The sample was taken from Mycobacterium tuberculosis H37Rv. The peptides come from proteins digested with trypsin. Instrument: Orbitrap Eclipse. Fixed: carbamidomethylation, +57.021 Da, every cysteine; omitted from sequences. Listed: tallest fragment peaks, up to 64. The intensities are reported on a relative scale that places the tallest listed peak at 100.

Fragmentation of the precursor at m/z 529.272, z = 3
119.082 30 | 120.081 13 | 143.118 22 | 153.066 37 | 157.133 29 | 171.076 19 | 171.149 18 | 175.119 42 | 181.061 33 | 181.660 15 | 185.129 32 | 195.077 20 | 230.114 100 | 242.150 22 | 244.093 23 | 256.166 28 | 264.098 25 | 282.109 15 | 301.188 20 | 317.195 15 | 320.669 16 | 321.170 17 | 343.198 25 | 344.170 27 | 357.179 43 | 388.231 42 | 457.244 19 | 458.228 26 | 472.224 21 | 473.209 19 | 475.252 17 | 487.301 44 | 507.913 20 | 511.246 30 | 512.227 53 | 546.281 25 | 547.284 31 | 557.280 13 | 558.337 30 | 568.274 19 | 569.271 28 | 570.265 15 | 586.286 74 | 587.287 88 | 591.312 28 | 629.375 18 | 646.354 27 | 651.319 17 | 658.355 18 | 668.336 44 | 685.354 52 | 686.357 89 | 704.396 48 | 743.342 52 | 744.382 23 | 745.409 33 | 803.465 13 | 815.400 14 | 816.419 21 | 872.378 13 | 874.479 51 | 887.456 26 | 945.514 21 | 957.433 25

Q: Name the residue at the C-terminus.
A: R, arginine.

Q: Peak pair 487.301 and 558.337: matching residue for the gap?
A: A gap of 71.036 fits alanine (A), residue mass 71.037.

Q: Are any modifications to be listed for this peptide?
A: Yes, this peptide has oxidation on M3.

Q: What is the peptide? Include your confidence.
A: VPM[Oxidation]AAAADVDAAVAAAR (99%)

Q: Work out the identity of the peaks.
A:
  175.119 y_1
  317.195 y_3
  344.170 b_3
  388.231 y_4
  487.301 y_5
  557.280 b_6
  558.337 y_6
  629.375 y_7
  743.342 b_8
  957.433 b_10
Likely interfering peptide: LAAVLGTGQTK, 2+, precursor 529.81. Ions: b_2 185.129, b_3 256.166, y_6 591.312, y_7 704.396, y_8 803.465